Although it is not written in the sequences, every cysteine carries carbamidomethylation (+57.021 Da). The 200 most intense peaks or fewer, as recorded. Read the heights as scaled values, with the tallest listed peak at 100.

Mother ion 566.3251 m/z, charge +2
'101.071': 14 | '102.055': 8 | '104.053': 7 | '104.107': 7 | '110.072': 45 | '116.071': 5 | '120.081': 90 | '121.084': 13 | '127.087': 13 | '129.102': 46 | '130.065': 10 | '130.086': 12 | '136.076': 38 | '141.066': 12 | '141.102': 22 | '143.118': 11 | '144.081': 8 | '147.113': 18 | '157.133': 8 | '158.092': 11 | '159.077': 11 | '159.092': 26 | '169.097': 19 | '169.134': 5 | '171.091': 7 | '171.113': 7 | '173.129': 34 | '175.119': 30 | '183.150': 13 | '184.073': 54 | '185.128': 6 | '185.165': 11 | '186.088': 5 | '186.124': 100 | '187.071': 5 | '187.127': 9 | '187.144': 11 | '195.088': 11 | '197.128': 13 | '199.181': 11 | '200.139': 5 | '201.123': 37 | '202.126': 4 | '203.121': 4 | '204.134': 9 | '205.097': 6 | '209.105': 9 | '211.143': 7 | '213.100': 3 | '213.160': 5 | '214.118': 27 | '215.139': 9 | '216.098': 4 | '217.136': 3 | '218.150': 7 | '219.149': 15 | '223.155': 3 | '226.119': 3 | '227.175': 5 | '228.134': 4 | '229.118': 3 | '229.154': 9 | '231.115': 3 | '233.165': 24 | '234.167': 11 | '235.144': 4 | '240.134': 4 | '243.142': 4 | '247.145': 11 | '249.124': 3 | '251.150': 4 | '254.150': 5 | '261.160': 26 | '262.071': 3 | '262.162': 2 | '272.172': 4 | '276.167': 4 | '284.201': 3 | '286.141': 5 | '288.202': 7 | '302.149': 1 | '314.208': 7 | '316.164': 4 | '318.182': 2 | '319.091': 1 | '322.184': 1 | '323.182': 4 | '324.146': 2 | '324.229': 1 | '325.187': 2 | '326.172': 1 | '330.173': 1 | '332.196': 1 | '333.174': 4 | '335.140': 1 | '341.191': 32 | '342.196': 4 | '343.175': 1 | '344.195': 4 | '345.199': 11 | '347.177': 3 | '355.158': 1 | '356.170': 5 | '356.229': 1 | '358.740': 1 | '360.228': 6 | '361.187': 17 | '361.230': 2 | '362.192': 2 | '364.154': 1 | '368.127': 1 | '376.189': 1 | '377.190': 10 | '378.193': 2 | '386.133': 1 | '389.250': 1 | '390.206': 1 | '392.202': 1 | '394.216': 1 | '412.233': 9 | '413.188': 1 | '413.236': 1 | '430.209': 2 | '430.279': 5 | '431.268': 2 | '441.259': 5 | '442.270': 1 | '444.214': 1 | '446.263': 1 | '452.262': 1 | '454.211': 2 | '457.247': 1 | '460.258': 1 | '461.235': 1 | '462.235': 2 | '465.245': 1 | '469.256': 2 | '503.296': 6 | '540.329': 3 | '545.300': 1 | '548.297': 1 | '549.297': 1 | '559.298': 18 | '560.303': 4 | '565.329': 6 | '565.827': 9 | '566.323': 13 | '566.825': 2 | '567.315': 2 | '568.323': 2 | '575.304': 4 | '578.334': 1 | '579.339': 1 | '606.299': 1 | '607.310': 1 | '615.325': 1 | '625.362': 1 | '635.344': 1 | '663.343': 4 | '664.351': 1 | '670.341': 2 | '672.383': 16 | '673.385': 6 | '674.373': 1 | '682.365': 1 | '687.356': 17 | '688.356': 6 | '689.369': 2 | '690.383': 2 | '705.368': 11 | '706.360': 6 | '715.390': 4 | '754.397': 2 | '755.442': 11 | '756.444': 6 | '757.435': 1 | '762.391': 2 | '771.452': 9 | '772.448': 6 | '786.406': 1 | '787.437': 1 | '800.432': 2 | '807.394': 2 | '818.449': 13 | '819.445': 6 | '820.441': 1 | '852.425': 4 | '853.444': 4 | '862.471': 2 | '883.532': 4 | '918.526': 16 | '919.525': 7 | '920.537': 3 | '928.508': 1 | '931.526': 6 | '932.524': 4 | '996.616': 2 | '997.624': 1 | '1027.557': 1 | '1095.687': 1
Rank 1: NVFVIFAHGK, probability 90%
Formula: C55H82N14O12
Share of listed intensity explained: 35%
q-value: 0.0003
Measured neutral mass: 1130.636 Da
Interpreted peaks:
110.072 H immonium
120.081 F immonium
121.084 F immonium isotope
129.102 y1-H2O+
130.086 y1-NH3+
147.113 y1+
186.124 a2+
187.127 a2+ isotope
204.134 y2+
214.118 b2+
323.182 y3-H2O+
332.196 internal-IFA
341.191 y3+
342.196 y3+ isotope
343.175 b3-H2O+
356.170 internal-FAH
360.228 internal-FVI
361.187 b3+
361.230 internal-FVI isotope
362.192 b3+ isotope
412.233 y4+
413.236 y4+ isotope
431.268 internal-VIFA
460.258 b4+
469.256 internal-IFAH
559.298 y5+
560.303 y5+ isotope
566.323 prec++
566.825 prec++ isotope
672.383 y6+
673.385 y6+ isotope
771.452 y7+
918.526 y8+
919.525 y8+ isotope
928.508 b8+

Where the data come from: Material from Neurospora crassa was analysed. Experimental condition: strain: FGSC 2489; genotype: wild type; medium: Vogel's salts, pre-grown on 2% sucrose; treatment: glucomannodextrins; dose: 2 mM; time: 2 minute. The digest was prepared with trypsin. Spectrometer: Q Exactive.